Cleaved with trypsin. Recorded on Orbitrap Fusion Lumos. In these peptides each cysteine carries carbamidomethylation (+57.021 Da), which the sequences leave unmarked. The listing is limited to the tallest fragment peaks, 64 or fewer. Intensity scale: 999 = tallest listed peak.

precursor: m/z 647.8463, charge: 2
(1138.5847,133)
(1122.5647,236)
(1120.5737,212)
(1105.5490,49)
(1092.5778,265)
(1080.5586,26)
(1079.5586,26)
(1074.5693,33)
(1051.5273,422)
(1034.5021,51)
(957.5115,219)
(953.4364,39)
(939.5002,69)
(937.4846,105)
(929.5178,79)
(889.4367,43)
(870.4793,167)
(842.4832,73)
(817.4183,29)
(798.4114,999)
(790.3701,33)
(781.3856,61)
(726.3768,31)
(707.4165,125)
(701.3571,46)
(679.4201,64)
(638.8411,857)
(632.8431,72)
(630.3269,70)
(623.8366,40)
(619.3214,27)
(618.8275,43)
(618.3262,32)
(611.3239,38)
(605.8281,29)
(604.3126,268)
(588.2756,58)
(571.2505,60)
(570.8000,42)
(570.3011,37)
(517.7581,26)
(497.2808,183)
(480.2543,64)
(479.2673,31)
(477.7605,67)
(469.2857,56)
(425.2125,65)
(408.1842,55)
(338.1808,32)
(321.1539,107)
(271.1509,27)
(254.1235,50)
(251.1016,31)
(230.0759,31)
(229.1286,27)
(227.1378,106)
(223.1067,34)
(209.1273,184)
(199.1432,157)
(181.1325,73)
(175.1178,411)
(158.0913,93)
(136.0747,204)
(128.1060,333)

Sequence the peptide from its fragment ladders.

Charge 2+ and m/z 647.8463 put the neutral mass of the precursor at 1293.678 Da.

y ladder from the C-terminus, baseline water + proton = 19.018:
y1 175.1178: +156.1000 = R
y2 338.1808: +163.0630 = Y
y3 425.2125: +87.0317 = S
y4 588.2756: +163.0631 = Y
y5 701.3571: +113.0815 = L/I
y6 798.4114: +97.0543 = P
Last y ion to whole peptide (MH+): 496.27 = unidentified residues

Start at 1.007 (a proton) and follow the b series from the N-terminus:
b? 227.1378: +226.1305 = unidentified residues
b? 497.2808: +270.1430 = possibly N + R (order not shown)
b? 707.4165: +210.1357 = possibly L/I + P (order not shown)
b? 870.4793: +163.0628 = Y
b? 957.5115: +87.0322 = S
b? 1120.5737: +163.0622 = Y
From the final b ion to the full peptide (MH+, water subtracted): 156.10 = R

From these steps alone: <226.1305><270.1430>PLYSYR. L is written for L/I.

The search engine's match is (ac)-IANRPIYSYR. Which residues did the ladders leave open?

- (ac)-IA: calculated 226.132, observed 226.1305
- NR: calculated 270.144, observed 270.1430
Whole peptide: calculated 1293.683 Da, measured 1293.678.

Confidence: 0.90
What each peak is:
| m/z | ion |
|---|---|
| 798.4114 | y6+ |
| 638.8411 | p-H2O++ |
| 1051.5273 | y8-NH3+ |
| 175.1178 | y1+ |
| 128.1060 | a1+ |
| 1092.5778 | a9+ |
| 1122.5647 | y9-NH3+ |
| 957.5115 | b8+ |
| 1120.5737 | b9+ |
| 136.0747 | imm Y |
| 209.1273 | b2-H2O+ |
| 497.2808 | b4+ |
| 870.4793 | b7+ |
| 199.1432 | a2+ |
| 707.4165 | b6+ |
| 321.1539 | y2-NH3+ |
| 227.1378 | b2+ |
| 937.4846 | y7-NH3+ |
| 158.0913 | y1-NH3+ |
| 929.5178 | a8+ |
| 842.4832 | a7+ |
| 939.5002 | b8-H2O+ |
| 477.7605 | y7++ |
| 425.2125 | y3+ |
| 480.2543 | b4-NH3+ |
| 679.4201 | a6+ |
| 781.3856 | y6-NH3+ |
| 571.2505 | y4-NH3+ |
| 588.2756 | y4+ |
| 469.2857 | a4+ |
| 408.1842 | y3-NH3+ |
| 701.3571 | y5+ |
| 570.8000 | y9++ M+1 |
| 570.3011 | y9++ |
| 223.1067 | int YS-CO |
| 338.1808 | y2+ |
| 251.1016 | int YS |
| 271.1509 | int NR |